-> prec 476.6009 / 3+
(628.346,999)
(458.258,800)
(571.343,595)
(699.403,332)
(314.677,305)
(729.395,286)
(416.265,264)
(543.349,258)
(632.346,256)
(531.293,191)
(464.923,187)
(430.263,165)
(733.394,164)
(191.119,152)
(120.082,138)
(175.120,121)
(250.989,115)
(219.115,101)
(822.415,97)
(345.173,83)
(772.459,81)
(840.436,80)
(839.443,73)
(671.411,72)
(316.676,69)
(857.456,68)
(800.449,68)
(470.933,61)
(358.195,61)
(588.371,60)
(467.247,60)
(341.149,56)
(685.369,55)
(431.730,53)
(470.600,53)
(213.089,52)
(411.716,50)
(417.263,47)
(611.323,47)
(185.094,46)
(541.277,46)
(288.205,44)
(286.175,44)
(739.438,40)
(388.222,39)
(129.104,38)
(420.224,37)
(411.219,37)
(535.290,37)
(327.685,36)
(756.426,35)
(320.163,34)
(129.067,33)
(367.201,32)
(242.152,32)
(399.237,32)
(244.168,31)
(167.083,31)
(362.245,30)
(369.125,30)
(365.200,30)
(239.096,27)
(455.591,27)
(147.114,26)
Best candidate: RMGLIQTPDQLR
How sure: 99%
Mods: none; Molecular formula: C60H106N20O18S; Calculated monoisotopic mass: 1426.7715 Da; Precursor error: +6.6 ppm; Bonds covered: 9 of 11
Annotated peaks: 175.120 -> y1 | 288.205 -> y2 | 416.265 -> y3 | 531.293 -> y4 | 628.346 -> y5 | 314.677 -> y5(2+) | 729.395 -> y6 | 365.200 -> y6(2+) | 857.456 -> y7 | 345.173 -> b3 | 458.258 -> b4 | 571.343 -> b5 | 286.175 -> b5(2+) | 699.403 -> b6 | 800.449 -> b7 | 399.237 -> y3-NH3 | 611.323 -> y5-NH3 | 839.443 -> y7-H2O | 420.224 -> y7-H2O(2+) | 430.263 -> a4 | 543.349 -> a5 | 671.411 -> a6 | 772.459 -> a7 | 470.600 -> precursor-H2O(3+) | 185.094 -> internal PD-CO | 213.089 -> internal PD | 242.152 -> internal IQ | 341.149 -> internal PDQ | 470.933 -> precursor-H2O(3+) isotope

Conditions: Species sampled: Homo sapiens. The fragmentation method was HCD.